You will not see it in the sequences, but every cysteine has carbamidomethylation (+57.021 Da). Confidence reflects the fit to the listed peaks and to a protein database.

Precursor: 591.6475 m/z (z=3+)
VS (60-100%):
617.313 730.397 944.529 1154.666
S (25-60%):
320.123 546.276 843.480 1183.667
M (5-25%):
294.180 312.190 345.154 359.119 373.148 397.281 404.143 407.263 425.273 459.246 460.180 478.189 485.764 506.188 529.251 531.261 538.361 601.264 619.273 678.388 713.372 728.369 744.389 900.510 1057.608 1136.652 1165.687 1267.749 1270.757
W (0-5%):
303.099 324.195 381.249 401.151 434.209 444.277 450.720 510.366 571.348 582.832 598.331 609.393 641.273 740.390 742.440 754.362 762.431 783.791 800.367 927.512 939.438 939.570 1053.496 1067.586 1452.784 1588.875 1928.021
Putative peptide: DADGFLPITLIASFHR (99%)
Precursor error: -2.8 ppm
Matched intensity: 74%
Backbone bonds with an ion: 10 of 15
Protein: La-related protein 1 (Larp1, Q6ZQ58)
Location: 406-421
Specificity: one end was not made by the enzyme
Order not shown by the fragments: D1-G4, F14-R16
Fragment annotation:
ion	m/z
internal PIT-H2O	294.180
internal PIT	312.190
internal DGF	320.123
b4	359.119
internal LPIT	425.273
y3	459.246
a5	478.189
b5	506.188
y4-NH3	529.251
internal PITLI	538.361
y4	546.276
b6-H2O	601.264
internal PITLIA	609.393
y5	617.313
b6	619.273
y6-NH3	713.372
y6	730.397
y7	843.480
y8	944.529
y9	1057.608
y10-H2O	1136.652
y10	1154.666
y11	1267.749

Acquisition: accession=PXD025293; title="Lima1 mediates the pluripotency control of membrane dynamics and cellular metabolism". The biological source of the sample is Mus musculus. Digestion of the proteins employed trypsin. Spectra were acquired on timsTOF Pro. Where isotope peaks gave a fragment's charge, it was converted to its singly charged m/z.